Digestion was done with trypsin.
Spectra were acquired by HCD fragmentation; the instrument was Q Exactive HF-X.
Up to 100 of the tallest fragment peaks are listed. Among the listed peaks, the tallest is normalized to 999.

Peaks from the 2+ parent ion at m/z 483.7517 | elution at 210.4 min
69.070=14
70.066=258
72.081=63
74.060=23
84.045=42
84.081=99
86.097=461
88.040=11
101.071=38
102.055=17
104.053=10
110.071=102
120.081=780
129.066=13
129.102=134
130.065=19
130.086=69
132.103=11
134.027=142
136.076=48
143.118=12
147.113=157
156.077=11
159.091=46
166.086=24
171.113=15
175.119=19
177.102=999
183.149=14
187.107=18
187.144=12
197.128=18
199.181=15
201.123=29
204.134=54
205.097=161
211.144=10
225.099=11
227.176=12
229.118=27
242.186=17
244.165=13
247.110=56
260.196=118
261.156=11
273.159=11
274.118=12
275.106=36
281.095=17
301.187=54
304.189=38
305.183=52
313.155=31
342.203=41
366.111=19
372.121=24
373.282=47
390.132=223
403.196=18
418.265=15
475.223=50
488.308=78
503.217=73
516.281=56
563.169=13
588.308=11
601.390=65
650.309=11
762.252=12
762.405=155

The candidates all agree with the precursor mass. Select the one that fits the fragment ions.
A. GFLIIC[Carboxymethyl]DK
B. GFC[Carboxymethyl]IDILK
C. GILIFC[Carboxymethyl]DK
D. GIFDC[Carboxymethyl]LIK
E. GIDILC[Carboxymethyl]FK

Answer: B, GFC[Carboxymethyl]IDILK.

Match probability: 99%
Annotation:
a2: 177.102
imm F: 120.081
imm L/I: 86.097
int(C[Carboxymethyl]ID): 390.132
b2: 205.097
y1: 147.113
y6: 762.405
y1-H2O: 129.102
y2: 260.196
imm K-NH3: 84.081
y4: 488.308
int(C[Carboxymethyl]IDI): 503.217
y1-NH3: 130.086
y5: 601.390
int(C[Carboxymethyl]I-CO): 247.110
y3: 373.282
int(IDI): 342.203
int(C[Carboxymethyl]I): 275.106
int(ID-CO): 201.123
int(ID): 229.118
b3: 366.111
y2-H2O: 242.186
int(IL-CO): 199.181
int(IL): 227.176
imm D: 88.040